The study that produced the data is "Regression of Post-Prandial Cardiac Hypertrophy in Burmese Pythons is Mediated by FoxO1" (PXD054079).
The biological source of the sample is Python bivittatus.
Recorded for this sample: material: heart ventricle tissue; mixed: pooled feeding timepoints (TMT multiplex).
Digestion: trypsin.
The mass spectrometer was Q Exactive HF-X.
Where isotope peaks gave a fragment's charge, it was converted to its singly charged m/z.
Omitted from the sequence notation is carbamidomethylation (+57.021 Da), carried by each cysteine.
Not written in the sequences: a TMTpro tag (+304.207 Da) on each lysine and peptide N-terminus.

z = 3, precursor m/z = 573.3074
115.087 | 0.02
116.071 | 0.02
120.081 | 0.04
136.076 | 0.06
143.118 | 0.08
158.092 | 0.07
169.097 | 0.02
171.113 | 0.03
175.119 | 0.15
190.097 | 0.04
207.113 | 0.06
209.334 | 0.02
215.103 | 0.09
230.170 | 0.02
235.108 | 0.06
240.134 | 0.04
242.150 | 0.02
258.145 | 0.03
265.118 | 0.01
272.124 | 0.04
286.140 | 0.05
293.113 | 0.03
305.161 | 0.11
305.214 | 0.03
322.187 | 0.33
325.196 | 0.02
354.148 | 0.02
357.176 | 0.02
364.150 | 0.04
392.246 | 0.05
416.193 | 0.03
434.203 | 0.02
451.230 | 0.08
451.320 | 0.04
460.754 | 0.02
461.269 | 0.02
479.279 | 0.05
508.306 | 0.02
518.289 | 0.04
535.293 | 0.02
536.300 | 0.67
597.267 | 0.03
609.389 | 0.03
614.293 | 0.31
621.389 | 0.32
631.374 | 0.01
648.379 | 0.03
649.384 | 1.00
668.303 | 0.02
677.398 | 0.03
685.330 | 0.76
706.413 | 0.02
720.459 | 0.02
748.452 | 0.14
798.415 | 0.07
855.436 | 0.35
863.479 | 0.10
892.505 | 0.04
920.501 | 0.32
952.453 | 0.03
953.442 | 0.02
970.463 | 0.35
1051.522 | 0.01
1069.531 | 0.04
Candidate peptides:
  SSGLVDGIAYEFR - very strong
Modifications: only the fixed ones | Molecular formula: C71[13C]7H121N17[15N]2O24 | Calculated monoisotopic mass: 1716.9007 Da | Precursor error: -0.2 ppm | Explained intensity: 94% | Bonds covered: 12 of 12 | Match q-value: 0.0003 | Protein match: Titin (TTN, A0A9F5I8Y1) | Species: Python bivittatus | Measured neutral mass: 1716.900 Da
What each peak is: 649.38 [b4]; 685.33 [y5]; 536.30 [b3]; 970.46 [y8]; 855.44 [y7]; 322.19 [y2]; 920.50 [b7]; 621.39 [a4]; 614.29 [y4]; 175.12 [y1]; 748.45 [b5]; 305.16 [y2-NH3]; 863.48 [b6]; 215.10 [internal VD]; 451.23 [y3]; 143.12 [internal GL-CO]; 798.42 [y6]; 158.09 [y1-NH3]; 136.08 [Y immonium]; 235.11 [internal AY]; 207.11 [internal AY-CO]; 479.28 [b2]; 392.25 [b1]; 286.14 [internal DGI]; 272.12 [internal VDG]; 120.08 [F immonium]; 364.15 [internal AYE]; 1069.53 [y9]; 240.13 [internal SGL-H2O]; 518.29 [b3-H2O]; 892.51 [a7]; 293.11 [internal YE]; 597.27 [y4-NH3]; 952.45 [y8-H2O]; 171.11 [internal GL]; 305.21 [cleaved tag]; 258.15 [internal SGL]; 508.31 [a3]; 720.46 [a5]; 461.27 [b2-H2O]; 434.20 [y3-NH3]; 668.30 [y5-NH3]; 242.15 [internal GIA]; 357.18 [internal DGIA]; 953.44 [y8-NH3]; 1051.52 [y9-H2O]; 265.12 [internal YE-CO]; 631.37 [b4-H2O]